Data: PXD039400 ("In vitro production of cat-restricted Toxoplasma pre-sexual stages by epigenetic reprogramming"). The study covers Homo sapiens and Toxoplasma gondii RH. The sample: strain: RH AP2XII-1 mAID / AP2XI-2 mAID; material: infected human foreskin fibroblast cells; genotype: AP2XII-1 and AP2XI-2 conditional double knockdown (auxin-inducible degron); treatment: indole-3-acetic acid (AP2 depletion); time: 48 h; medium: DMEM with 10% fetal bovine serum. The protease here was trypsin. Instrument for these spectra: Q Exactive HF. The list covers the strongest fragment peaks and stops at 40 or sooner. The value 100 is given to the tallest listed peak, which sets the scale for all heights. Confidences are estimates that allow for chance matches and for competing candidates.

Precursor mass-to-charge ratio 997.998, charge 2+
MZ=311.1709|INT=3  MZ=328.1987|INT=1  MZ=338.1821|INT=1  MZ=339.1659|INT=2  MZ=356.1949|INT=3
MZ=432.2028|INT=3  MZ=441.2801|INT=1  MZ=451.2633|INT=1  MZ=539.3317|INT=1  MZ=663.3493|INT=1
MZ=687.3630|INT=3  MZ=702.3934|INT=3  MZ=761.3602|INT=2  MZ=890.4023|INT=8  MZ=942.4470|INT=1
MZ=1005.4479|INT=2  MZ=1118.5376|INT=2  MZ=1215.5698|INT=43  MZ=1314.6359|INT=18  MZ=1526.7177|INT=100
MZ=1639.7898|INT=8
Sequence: QGGLLPDVPLDETVEPC[+57.0215]R, probability 0.90
Modifications: carbamidomethylation on C17
Molecular formula: C85H139N23O30S
Calculated monoisotopic mass: 1993.9779 Da
Backbone bonds with an ion: 7 of 17
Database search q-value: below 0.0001
From protein: Putative transmembrane protein (BN1205_014450, A0A0F7UNE5)
Precursor neutral mass: 1993.981 Da
Marked peaks:
a4	328.1987
b4-H2O	338.1821
b4-NH3	339.1659
b4	356.1949
y3	432.2028
b5-H2O	451.2633
b7-H2O	663.3493
y6	761.3602
y7	890.4023
y10	1215.5698
y11	1314.6359
y13	1526.7177
y14	1639.7898